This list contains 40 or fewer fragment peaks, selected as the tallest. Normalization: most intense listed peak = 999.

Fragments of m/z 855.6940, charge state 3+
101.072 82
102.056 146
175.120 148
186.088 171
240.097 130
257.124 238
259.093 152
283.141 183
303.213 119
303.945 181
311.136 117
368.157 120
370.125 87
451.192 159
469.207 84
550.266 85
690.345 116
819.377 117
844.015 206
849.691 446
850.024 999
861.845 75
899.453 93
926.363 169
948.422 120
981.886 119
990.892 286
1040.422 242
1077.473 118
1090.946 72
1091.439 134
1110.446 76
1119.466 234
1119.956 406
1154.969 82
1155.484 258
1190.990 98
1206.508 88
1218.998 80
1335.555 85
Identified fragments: 175.12 y1, 303.21 y2, 690.35 y5, 819.38 y6, 948.42 y7, 1077.47 y8, 1206.51 y9, 1335.56 y10, 861.85 y13++, 926.36 y14++, 990.89 y15++, 1040.42 y16++, 1090.95 y17++, 1119.47 y18++, 1154.97 y19++, 1219.00 y21++, 186.09 b2, 257.12 b3, 981.89 y15-H2O++, 1110.45 y18-H2O++, 240.10 b3-NH3, 311.14 b4-NH3, 368.16 b5-NH3, 469.21 b6-NH3, 101.07 a1, 849.69 prec-H2O+++, 850.02 prec-NH3+++, 259.09 int EE, 102.06 immonium E, 1091.44 y17++ iso1
Peptide matches:
1. QGAAGTVEEEEEEEEEEEEEKR: 0.99
Modifications: none | Share of listed intensity explained: 75% | Bond coverage: 17 of 21 | Protein: Ankyrin repeat and SAM domain-containing protein 4B (Anks4b, Q8K3X6) | Residues: 305-326 | Protein's organism: Mus musculus | Neutral mass: 2564.060 Da | Residues whose order the peaks leave open: none

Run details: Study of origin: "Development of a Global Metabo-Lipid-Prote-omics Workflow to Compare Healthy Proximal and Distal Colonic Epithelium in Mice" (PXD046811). Species sampled: Mus musculus. The sample: genotype: wild type; health: healthy. The digesting enzyme was trypsin. The peptide ions were fragmented by HCD; the mass spectrometer was Q Exactive HF-X.